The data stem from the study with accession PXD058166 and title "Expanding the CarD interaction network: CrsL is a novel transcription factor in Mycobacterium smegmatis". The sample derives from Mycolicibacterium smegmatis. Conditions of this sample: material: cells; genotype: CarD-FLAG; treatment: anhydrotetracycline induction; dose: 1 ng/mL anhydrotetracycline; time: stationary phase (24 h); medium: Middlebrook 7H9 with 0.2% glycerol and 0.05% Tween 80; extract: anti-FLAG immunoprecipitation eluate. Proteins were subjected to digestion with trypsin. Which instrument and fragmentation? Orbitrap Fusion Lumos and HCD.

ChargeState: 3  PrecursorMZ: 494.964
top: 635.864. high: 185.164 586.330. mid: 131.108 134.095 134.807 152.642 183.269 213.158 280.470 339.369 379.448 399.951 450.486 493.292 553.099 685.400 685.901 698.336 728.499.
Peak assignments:
  635.864 y10 2+
  586.330 y9 2+
  185.164 a2
  213.158 b2
  493.292 y8 2+
  685.901 y11 2+ isotope
  685.400 y11 2+
Top hit: IVVWELIDALRR (0.90)
Mods: none
Chemical formula: C69H115N19O17
Theoretical neutral mass: 1481.8718 Da
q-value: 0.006
Protein match: ABC transporter ATP-binding protein (MSMEI_3040, I7GAI5)
Observed mass: 1481.870 Da
Order taken from the database: E5-R12